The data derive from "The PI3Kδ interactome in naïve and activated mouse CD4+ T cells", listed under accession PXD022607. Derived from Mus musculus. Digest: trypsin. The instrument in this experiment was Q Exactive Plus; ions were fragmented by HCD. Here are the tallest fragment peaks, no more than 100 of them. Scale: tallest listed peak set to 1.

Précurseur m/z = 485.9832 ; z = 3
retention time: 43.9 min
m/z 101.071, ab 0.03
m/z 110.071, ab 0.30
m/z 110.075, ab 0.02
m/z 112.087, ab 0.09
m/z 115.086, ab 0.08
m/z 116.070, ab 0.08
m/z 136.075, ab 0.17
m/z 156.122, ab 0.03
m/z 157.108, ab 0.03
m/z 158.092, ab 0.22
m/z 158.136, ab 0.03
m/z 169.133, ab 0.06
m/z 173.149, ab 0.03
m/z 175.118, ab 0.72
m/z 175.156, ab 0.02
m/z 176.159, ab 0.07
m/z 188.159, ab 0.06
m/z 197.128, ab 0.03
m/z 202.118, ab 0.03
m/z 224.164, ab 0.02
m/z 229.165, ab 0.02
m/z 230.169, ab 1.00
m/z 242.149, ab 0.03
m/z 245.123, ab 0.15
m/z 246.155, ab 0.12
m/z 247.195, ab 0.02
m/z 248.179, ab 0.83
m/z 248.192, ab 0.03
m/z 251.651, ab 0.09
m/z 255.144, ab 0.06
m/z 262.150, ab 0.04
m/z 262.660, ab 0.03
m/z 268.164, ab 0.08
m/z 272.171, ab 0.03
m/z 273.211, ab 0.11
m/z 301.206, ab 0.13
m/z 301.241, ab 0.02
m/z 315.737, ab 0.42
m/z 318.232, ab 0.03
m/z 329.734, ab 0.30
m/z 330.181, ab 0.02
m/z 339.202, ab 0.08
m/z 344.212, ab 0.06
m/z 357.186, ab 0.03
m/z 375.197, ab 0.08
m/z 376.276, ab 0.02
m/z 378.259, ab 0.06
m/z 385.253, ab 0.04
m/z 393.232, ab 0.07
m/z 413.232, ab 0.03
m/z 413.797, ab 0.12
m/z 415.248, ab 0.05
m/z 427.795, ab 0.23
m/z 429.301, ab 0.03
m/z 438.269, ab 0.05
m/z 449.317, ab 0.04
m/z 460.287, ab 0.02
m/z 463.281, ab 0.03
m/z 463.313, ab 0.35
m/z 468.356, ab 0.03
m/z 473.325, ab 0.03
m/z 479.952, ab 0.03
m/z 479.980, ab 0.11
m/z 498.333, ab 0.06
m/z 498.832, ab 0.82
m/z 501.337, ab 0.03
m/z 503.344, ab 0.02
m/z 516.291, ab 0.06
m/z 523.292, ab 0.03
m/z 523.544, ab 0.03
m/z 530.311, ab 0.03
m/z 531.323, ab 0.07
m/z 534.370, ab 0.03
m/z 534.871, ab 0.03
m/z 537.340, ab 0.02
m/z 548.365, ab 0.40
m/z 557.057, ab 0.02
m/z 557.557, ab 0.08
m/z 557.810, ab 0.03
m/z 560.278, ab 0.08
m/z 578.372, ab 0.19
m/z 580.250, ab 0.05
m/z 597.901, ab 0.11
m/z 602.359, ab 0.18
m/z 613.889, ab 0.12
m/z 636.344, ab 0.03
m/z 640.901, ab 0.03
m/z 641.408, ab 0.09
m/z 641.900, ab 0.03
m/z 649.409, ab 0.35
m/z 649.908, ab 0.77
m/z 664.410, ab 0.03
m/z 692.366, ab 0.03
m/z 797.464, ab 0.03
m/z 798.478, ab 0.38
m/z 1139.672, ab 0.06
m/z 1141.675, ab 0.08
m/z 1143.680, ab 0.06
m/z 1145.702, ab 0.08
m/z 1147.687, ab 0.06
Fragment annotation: 175.12 = y1 +R | 262.15 = y2 +S | 460.29 = y4 +VV | 531.32 = y5 +A | 602.36 = y6 +A | 798.48 = y8 +PV | 578.37 = y9(2+) +K[+229.1629] | 301.21 = b1 +[+229.1629]-A | 329.73 = b2(2+) +K[+229.1629] | 378.26 = b3(2+) +P | 427.80 = b4(2+) +V | 463.31 = b5(2+) +A | 498.83 = b6(2+) +A | 548.37 = b7(2+) +V | 597.90 = b8(2+) +V | 157.11 = y1-H2O | 158.09 = y1-NH3 | 245.12 = y2-NH3 | 273.21 = a1 | 479.98 = p-H2O(3+) | 242.15 = int(VAA) | 268.16 = int(PVA) | 339.20 = int(PVAA) | 438.27 = int(PVAAV) | 537.34 = int(PVAAVV) | 112.09 = R-NH3 immonium | 230.17 = cleaved tag
Possible identities:
* [+229.1629]-AK[+229.1629]PVAAVVSR (confident, 99%)
Molecular formula: C60[13C]8H120N16[15N]2O16 | Theoretical neutral mass: 1454.9339 Da | Precursor error: -4.2 ppm | Bond coverage: 9 of 9 | Protein match: Serine/threonine-protein kinase Nek4 (Nek4, Q9Z1J2) | Location: 288-297 | Species: Mus musculus | Precursor neutral mass: 1454.928 Da | Residues the ladder does not order: none